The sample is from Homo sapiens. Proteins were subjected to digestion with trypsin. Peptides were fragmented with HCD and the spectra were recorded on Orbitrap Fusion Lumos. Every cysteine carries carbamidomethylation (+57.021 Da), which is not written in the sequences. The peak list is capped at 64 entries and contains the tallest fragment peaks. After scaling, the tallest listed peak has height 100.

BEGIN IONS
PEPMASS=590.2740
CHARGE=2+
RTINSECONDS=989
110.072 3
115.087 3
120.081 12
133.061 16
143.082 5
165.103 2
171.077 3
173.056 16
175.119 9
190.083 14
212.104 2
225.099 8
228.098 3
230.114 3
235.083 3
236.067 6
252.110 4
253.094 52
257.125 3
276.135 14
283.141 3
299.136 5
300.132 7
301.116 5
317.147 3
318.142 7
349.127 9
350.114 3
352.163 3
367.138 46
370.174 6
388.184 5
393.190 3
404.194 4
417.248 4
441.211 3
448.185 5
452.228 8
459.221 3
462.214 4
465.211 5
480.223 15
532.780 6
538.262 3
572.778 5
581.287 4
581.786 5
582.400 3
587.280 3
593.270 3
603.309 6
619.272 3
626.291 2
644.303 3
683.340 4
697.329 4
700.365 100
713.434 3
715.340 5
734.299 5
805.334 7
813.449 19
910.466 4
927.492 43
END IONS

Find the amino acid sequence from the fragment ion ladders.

The precursor is at m/z 590.2740, its charge is 2+, and its neutral mass is 1178.533 Da.

y series, read from the C-terminus, starting from water plus a proton (19.018):
y1 133.061: +114.043 = N
y2 190.083: +57.022 = G
y3 318.142: +128.059 = Q
y4 465.211: +147.069 = F
y? 593.270: +128.059 = a mass that would fit Q, or A + G
MH+ exceeds the last y ion by 586.27, corresponding to residues not identified by this step

From a start of one proton (1.007), the b ions read from the N-terminal end:
b2 143.082: +142.075 = a gap consistent with A + A
b3 230.114: +87.032 = S
b4 317.147: +87.033 = S
b5 388.184: +71.037 = A
b6 459.221: +71.037 = A
b7 587.280: +128.059 = Q
b8 644.303: +57.023 = G
b9 715.340: +71.037 = A

Combined: <gap 142.075>SSAAQGAFQGN. These steps give only the mass of each gap.

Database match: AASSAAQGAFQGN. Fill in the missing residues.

AA weighs 142.074, for the gap of 142.075.
Calculated mass 1178.532 Da; observed 1178.533 Da.

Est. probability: 99%
Ions assigned:
115.087 → a2
120.081 → F immonium
133.061 → y1
143.082 → b2
173.056 → y2-NH3
190.083 → y2
212.104 → b3-H2O
230.114 → b3
257.125 → int. AQG
276.135 → int. GAF
299.136 → b4-H2O
300.132 → y3-H2O
301.116 → y3-NH3
317.147 → b4
318.142 → y3
370.174 → b5-H2O
388.184 → b5
404.194 → int. QGAF
441.211 → b6-H2O
448.185 → y4-NH3
459.221 → b6
465.211 → y4
587.280 → b7
593.270 → y6
626.291 → b8-H2O
644.303 → b8
697.329 → b9-H2O
715.340 → b9